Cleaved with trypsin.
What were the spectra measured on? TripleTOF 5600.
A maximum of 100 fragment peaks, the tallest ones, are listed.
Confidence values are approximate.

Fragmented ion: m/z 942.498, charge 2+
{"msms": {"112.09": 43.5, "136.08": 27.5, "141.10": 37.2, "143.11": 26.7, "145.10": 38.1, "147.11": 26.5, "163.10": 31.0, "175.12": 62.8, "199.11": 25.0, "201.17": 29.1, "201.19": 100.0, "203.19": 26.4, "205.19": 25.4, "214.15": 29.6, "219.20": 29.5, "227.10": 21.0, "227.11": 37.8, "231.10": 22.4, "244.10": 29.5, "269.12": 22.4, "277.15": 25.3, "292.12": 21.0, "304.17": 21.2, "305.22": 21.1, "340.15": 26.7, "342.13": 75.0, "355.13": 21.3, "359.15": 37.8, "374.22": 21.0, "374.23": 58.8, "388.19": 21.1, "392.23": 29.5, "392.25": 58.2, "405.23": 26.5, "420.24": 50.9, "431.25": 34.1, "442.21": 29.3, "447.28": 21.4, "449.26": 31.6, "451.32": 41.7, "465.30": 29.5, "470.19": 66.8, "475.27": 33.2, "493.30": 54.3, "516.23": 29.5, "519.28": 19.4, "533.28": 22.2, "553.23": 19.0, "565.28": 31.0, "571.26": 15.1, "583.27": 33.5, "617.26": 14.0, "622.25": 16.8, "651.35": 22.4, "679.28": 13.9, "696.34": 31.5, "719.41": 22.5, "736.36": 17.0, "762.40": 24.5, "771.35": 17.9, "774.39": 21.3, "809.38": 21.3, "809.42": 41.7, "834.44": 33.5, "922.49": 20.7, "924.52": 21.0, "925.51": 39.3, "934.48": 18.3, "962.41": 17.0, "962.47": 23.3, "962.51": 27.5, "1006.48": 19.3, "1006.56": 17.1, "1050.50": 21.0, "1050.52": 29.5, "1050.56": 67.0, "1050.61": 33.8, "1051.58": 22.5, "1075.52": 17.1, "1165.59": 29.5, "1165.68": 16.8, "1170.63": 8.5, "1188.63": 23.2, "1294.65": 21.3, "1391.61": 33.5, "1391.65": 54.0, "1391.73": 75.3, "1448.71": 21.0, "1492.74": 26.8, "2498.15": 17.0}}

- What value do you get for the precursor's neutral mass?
  Neutral mass = 2 × (m/z − 1.00728) = 1882.981 Da.

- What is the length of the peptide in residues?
  The peptide has 13 residues.

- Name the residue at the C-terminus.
  Arginine, symbol R.

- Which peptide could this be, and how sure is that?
  (itraq8)-STPEDQILYQTER, 99%

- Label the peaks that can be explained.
  - 175.12: y1
- 533.28: y4
- 696.34: y5
- 809.42: y6
- 922.49: y7
- 1050.56: y8
- 1165.59: y9
- 1294.65: y10
- 1391.65: y11
- 1492.74: y12
- 392.25: b1
- 493.30: b2
- 962.47: b6
- 1188.63: b8
- 388.19: y3-NH3
- 516.23: y4-NH3
- 1170.63: b8-H2O
- 465.30: a2
- 934.48: a6
- 342.13: int(PED)
- 470.19: int(PEDQ)
- 136.08: imm(Y)

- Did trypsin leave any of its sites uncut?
  No site was missed.

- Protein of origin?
  Malectin (Mlec, Q5FVQ4), residues 90 to 102.

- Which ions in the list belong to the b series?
  b1, b2, b6 and b8.